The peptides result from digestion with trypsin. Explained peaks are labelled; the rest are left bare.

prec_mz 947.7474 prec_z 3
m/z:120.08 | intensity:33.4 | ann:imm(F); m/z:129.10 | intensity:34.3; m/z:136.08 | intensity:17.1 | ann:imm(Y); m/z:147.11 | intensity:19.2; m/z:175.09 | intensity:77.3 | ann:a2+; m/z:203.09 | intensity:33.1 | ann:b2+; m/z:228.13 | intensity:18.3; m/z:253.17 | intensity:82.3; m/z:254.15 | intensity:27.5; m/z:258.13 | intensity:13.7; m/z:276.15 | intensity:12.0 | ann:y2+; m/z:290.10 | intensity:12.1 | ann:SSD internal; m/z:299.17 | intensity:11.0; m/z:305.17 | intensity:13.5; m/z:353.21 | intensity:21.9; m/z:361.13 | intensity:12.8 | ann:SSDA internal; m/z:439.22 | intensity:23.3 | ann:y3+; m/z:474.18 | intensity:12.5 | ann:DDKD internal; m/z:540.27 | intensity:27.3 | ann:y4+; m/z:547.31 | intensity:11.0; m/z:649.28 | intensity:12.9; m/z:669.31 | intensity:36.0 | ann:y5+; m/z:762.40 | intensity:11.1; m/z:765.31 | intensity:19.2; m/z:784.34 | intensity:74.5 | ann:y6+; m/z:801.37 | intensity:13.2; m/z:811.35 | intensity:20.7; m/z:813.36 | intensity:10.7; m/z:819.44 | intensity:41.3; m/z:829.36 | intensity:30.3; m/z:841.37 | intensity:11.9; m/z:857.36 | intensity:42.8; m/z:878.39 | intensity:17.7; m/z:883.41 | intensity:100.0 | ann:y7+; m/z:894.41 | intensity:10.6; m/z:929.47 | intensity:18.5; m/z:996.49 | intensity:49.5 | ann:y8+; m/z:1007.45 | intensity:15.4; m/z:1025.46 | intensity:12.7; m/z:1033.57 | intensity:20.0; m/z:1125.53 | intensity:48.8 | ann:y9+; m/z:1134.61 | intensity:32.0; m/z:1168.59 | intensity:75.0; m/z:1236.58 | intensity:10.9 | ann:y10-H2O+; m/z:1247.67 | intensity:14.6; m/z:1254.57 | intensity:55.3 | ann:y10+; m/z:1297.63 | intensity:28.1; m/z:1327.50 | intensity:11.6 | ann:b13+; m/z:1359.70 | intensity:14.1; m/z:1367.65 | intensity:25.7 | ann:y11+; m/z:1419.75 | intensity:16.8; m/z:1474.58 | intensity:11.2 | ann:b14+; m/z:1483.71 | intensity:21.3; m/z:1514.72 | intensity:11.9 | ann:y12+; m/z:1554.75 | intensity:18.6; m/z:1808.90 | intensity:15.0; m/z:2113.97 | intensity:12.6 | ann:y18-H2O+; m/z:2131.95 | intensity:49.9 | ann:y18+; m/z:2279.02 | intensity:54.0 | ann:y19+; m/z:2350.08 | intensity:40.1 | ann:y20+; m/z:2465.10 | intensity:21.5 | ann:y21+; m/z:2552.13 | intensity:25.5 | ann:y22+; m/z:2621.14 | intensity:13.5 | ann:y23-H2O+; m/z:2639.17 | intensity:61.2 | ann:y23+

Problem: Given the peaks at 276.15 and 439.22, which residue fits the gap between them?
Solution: The residue mass of tyrosine (Y) is 163.06, which matches the gap of 163.07.

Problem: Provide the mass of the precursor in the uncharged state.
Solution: 2840.220 Da, the result of (m/z minus 1.00728) times 3.

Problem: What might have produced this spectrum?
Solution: AMSSDAFGSDDKDFLEEIVDETYEK - very high
Further peaks fit a co-eluting peptide: GLGIAWEPLTFEEYAAK (2+, m/z 947.98): b3+ 228.13, y10+ 1168.59, y11+ 1297.63, y12+ 1483.71, y13+ 1554.75